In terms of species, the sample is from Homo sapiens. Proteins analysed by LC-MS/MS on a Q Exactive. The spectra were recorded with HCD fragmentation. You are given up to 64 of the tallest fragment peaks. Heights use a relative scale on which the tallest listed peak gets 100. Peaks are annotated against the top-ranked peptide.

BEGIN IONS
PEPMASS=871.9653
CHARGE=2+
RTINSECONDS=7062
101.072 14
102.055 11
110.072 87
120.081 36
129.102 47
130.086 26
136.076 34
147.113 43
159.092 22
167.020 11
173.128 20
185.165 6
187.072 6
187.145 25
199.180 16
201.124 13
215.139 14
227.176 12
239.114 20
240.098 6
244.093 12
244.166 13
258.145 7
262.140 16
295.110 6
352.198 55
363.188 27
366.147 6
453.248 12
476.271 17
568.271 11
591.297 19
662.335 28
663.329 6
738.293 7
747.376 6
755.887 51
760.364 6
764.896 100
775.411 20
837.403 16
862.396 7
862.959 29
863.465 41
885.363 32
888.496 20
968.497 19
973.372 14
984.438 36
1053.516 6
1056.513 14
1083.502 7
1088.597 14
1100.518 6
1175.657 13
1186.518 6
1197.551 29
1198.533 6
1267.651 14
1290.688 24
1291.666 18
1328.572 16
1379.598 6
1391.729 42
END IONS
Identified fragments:
imm H 110.072
y1-H2O+ 129.102
y1-NH3+ 130.086
y1+ 147.113
int(SL-CO) 173.128
int(AD) 187.072
a2+ 187.145
int(LL-CO) 199.180
int(SL) 201.124
b2+ 215.139
int(LL) 227.176
int(HT) 239.114
y2+ 262.140
b3+ 352.198
y3+ 363.188
b4+ 453.248
y4+ 476.271
b5+ 568.271
y5+ 591.297
y6+ 662.335
y14-H2O++ 755.887
y14++ 764.896
b8-H2O+ 837.403
prec-H2O++ 862.959
prec-H2O++ isotope 863.465
y8+ 888.496
b9+ 968.497
y11+ 1175.657
b12+ 1267.651
y12+ 1290.688
y13+ 1391.729
Leading candidate: TIHTDSSLLLADITDK 0.99
Modified residues: none | Molecular formula: C75H127N19O28 | Calculated monoisotopic mass: 1741.9098 Da | Precursor error: +3.6 ppm | Protein: Guanine deaminase (GDA, Q9Y2T3) | Residues: 144-159 | Protein's organism: Homo sapiens | Residues the ladder does not order: T1-I2, S6-L8